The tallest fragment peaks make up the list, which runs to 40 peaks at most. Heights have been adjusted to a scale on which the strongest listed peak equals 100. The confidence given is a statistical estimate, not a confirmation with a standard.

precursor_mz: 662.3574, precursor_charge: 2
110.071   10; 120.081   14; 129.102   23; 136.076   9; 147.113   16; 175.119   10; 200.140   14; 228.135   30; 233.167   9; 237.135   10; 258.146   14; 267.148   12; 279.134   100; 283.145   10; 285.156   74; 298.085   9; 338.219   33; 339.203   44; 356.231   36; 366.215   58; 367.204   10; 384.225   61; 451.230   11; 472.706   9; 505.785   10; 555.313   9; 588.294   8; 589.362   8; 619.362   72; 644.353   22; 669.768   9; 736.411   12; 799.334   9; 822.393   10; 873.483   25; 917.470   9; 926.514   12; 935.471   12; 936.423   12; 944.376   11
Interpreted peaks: 110.071 -> immonium H | 120.081 -> immonium F | 129.102 -> y(1)-H2O | 147.113 -> y(1) | 258.146 -> y(2)-H2O | 451.230 -> b(4) | 555.313 -> y(9)++ | 588.294 -> b(5) | 589.362 -> y(5) | 736.411 -> y(6) | 822.393 -> b(7) | 873.483 -> y(7) | 917.470 -> b(8)-H2O | 935.471 -> b(8)
Plausible peptides: {"VDVHHFSLLEK": "99%"}
Precursor mass error: +1.5 ppm
Matched intensity: 21%
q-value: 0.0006
Measured neutral mass: 1322.700 Da

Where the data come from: Experimental condition: organism: Paraescarpia echinospica with endosymbiont; material: trophosome; setting: deep-sea cold seep. Digestion protease: trypsin. The data come from LTQ Orbitrap.